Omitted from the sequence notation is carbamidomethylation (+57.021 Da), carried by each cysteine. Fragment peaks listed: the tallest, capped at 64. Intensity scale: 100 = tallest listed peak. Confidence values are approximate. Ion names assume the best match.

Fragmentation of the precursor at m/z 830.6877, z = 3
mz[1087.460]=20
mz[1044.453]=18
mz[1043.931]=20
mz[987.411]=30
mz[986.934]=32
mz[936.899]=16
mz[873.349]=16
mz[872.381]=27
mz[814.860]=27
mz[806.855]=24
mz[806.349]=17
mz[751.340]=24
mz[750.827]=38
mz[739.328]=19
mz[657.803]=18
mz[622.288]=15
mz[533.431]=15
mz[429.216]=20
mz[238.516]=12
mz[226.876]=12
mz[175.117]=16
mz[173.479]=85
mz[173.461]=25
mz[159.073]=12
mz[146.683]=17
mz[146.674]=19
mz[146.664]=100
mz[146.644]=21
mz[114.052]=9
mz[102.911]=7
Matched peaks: y1 +R at 175.117, y7++ at 429.216, y11++ at 622.288, y12++ +A at 657.803, y14++ +GE at 750.827, y15++ +Q at 814.860, y16++ +D at 872.381, y18++ +TQ at 986.934, y20++ +SN at 1087.460, y15-NH3++ at 806.349, y15-NH3++ 13C at 806.855
Shortlist:
1) DSNSNTQDQGEAGEAEPAENRDR (0.90)
Mods: none | Chemical formula: C94H148N34O46 | Theoretical neutral mass: 2489.0287 Da | Share of listed intensity explained: 35% | Bond coverage: 9 of 22 | Taxon: Labeo rohita | Neutral mass: 2489.041 Da | Residues whose order the peaks leave open: D1-N3, S4-N5, T6-Q7, G10-E11, G13-E16, P17-D22

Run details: In terms of species, the sample is from Labeo rohita. Conditions of this sample: material: intestine tissue; treatment: vehicle (PBS injection); time: 48 hours post infection. Digest: trypsin. Instrument: Orbitrap Fusion, HCD.